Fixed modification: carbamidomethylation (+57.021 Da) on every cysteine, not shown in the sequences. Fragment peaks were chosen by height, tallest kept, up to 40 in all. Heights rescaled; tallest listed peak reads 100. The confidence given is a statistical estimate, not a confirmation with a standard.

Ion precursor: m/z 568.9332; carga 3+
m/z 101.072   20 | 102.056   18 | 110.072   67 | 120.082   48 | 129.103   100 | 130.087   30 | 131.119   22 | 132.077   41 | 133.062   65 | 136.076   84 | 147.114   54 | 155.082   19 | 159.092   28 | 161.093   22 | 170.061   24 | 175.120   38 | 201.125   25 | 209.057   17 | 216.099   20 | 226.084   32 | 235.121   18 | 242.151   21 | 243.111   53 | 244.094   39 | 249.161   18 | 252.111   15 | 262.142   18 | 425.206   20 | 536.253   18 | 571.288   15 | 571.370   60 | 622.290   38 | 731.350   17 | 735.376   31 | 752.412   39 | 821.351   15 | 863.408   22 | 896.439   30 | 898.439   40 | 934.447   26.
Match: DQYINHANSQEVMR
Estimated confidence: good
Runners-up: none in contention
Molecular formula: C70H109N23O25S
Calculated monoisotopic mass: 1703.7686 Da
Precursor error: +5.4 ppm
Matched intensity: 30%
Bond coverage: 5 of 13
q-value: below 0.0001
Organism: Candida albicans
Fragment matches:
136.076,immonium Y
110.072,immonium H
244.094,b2
175.120,y1
226.084,b2-H2O
934.447,y8
863.408,y7
216.099,a2
101.072,immonium Q
536.253,y9++
102.056,immonium E
731.350,y12++

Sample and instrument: In terms of species, the sample is from Candida albicans. The digesting enzyme was trypsin. Spectra were recorded on LTQ Orbitrap Elite using HCD fragmentation.